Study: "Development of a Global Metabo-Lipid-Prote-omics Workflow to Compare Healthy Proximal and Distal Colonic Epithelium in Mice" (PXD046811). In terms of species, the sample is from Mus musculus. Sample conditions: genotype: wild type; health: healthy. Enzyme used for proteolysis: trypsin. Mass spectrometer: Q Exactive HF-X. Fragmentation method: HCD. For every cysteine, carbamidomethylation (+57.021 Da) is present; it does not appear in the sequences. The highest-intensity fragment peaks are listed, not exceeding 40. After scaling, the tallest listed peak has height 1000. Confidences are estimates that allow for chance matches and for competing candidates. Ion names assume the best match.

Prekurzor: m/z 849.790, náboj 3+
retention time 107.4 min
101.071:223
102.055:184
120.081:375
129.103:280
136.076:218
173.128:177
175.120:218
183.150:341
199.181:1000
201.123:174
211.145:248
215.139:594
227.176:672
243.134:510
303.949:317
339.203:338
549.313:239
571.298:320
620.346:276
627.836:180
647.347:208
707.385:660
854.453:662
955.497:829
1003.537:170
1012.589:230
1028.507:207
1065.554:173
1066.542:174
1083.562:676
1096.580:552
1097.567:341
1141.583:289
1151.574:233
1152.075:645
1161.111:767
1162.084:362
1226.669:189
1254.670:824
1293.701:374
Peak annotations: y1 +R at 175.12; y4 +LNF at 549.31; y5 +A at 620.35; y6 +S at 707.39; y7 +F at 854.45; y8 +T at 955.50; y9 +Q at 1083.56; y11 +PI at 1293.70; y11(2+) at 647.35; y17(2+) at 1003.54; y19(2+) +GE at 1096.58; y20(2+) +E at 1161.11; b2 +LL at 227.18; b10 at 1141.58; b10(2+) at 571.30; b11 +L at 1254.67; b11(2+) at 627.84; y9-H2O at 1065.55; y9-NH3 at 1066.54; y20-H2O(2+) at 1152.08; a2 at 199.18; a11 at 1226.67; int. LP-CO at 183.15; int. LP at 211.15; int. LE-CO at 215.14; int. LE at 243.13; int. PIQ at 339.20; imm. Q at 101.07; imm. E at 102.06; imm. F at 120.08
Suggested sequence: LLEGEESRINLPIQTFSALNFR (secure)
Modified residues: none | Protein match: Desmin (Des, P31001) | Taxon: Mus musculus | Residues whose order the peaks leave open: G4-E5, E6-N10, P12-I13, L19-F21